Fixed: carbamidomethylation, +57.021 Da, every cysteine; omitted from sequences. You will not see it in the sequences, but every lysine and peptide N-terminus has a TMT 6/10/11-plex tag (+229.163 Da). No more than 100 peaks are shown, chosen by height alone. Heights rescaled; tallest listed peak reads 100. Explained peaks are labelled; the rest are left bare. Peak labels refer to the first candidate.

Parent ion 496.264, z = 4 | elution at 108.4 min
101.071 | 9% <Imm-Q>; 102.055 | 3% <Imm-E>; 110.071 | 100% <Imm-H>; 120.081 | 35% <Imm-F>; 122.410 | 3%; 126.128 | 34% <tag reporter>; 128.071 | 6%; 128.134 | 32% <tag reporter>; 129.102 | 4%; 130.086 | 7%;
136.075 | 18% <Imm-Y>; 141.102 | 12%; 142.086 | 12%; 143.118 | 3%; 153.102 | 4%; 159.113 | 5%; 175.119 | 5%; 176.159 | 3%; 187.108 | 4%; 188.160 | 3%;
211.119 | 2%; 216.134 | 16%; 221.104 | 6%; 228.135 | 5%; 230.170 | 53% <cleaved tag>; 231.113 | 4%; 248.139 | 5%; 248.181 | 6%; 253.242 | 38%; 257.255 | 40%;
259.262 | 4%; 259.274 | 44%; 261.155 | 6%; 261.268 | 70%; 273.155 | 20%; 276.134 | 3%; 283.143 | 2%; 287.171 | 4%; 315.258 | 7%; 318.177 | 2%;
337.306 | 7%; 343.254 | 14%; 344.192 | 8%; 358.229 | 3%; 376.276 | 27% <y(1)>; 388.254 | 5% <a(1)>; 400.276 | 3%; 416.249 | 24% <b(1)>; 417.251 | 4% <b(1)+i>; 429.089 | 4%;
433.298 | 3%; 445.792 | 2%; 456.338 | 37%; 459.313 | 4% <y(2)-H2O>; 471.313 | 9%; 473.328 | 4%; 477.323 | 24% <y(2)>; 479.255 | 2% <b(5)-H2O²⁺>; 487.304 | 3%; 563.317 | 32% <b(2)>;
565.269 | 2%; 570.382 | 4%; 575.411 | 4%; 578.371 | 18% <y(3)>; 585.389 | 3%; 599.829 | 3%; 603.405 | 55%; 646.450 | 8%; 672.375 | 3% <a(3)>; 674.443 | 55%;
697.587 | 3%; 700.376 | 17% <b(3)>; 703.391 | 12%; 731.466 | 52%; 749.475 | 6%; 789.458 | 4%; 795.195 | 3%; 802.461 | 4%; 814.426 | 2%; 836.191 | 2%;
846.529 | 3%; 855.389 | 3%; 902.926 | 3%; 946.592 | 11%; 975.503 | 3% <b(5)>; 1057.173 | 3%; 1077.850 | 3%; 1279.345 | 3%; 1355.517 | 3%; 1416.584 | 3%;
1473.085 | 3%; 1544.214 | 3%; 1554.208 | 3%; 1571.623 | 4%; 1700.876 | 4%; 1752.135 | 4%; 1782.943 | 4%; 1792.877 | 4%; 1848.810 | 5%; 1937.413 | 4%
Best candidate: WFHQFYEHTTK, confident, 99%
Mods: only the fixed ones
Cleavages seen: 7 of 10
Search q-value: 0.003

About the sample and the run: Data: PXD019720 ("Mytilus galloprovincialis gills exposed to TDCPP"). Sample species: Mytilus galloprovincialis. Conditions of this sample: run type: fraction series; material: gills; mixed conditions: control, solvent control (acetone) and TDCPP 10 µg/L at 7 and 28 days; extract: high pH reversed-phase peptide fraction; fraction: fraction 7. Proteins were cut into peptides with trypsin. The data come from LTQ Orbitrap Elite.